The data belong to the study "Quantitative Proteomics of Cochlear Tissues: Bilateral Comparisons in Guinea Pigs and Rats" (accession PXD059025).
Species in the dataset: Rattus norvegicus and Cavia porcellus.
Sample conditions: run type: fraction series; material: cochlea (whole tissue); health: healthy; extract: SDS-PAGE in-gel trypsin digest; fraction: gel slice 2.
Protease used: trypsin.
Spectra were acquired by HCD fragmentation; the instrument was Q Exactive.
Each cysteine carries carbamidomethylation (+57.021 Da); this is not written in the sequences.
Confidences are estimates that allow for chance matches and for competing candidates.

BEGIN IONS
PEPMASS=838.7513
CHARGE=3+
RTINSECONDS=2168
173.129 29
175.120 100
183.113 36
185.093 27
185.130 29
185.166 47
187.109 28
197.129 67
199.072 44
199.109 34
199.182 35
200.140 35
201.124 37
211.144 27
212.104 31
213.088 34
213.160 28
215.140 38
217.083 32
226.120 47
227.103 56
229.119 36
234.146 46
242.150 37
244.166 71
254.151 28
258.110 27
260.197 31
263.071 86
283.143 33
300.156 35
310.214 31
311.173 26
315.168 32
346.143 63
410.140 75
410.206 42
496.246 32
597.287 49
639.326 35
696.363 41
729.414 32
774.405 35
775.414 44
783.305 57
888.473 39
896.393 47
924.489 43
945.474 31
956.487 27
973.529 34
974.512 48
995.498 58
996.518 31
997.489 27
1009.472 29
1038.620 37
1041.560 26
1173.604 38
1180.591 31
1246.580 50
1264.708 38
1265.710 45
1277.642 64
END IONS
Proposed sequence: HTQGPM[+15.9949]DLLLDPGQGLEVTGEYK
Est. probability: 90%
Modified residues: oxidation on M6
Chemical formula: C109H172N28O38S
Theoretical neutral mass: 2513.2108 Da
Bonds covered: 10 of 22
Protein match: Inter-alpha-trypsin inhibitor heavy chain 4 (ITIH4, H0UTK9)
Residues: 724-746
Organism: Cavia porcellus
Neutral mass: 2513.232 Da
Order not shown by the fragments: H1-P5, M6-D7, L10-D11, G13-Q14, G15-E17, G20-K23
Marked peaks: 496.246 = y4, 597.287 = y5, 639.326 = y12++, 696.363 = y6, 783.305 = b7, 896.393 = b8, 945.474 = b9-CH4SO, 995.498 = y9, 997.489 = y18++, 1009.472 = b9, 1180.591 = y11, 1277.642 = y12